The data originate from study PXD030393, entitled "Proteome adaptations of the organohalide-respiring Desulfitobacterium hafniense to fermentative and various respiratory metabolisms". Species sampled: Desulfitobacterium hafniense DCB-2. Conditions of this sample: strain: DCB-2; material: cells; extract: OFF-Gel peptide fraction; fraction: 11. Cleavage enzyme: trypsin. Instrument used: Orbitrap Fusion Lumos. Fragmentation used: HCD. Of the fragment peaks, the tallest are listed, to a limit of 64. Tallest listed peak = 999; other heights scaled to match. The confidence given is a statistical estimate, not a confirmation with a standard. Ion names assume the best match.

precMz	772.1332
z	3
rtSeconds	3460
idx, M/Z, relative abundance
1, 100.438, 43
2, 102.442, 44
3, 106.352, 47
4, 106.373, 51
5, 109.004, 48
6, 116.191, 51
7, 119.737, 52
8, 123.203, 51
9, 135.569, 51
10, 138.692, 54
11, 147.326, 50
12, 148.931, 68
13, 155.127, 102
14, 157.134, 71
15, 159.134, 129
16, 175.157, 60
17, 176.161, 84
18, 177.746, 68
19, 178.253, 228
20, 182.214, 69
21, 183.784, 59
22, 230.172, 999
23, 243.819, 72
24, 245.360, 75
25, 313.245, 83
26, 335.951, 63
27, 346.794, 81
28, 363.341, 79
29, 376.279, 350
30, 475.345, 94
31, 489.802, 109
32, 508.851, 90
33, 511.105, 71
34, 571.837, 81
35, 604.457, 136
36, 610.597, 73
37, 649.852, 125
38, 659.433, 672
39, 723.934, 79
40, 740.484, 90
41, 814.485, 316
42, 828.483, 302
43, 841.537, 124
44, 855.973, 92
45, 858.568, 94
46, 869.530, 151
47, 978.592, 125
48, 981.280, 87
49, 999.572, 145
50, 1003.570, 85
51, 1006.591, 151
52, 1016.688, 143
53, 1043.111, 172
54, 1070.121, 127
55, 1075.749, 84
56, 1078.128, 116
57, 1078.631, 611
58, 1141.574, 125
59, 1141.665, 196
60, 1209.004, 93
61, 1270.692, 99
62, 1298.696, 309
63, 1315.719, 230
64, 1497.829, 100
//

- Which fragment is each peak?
    230.172 cleaved tag
  376.279 y1
  475.345 y2
  508.851 y5^2+
  649.852 b6^2+
  659.433 y4
  740.484 b2
  828.483 b7^2+
  841.537 a3
  855.973 y10-NH3^2+
  869.530 b3
  978.592 a4
  1006.591 b4
  1016.688 y5
  1298.696 b6

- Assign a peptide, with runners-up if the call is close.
  (+229.16)-K(+229.16)H(+15.99)EHYEK(+229.16)PSVK(+229.16)
Estimated confidence: 90%

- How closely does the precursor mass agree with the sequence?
  The error is +7.0 ppm relative to the theoretical m/z of 772.1278.

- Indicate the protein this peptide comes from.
  Small ribosomal subunit protein bS21 (rpsU, B8FUM7), residues 34 to 44.

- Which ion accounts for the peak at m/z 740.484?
  At m/z 740.484 the ion is b2, which denotes the first 2 residues (KH), charge 1+.

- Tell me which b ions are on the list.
  b2, b3, b4, b6 and b7.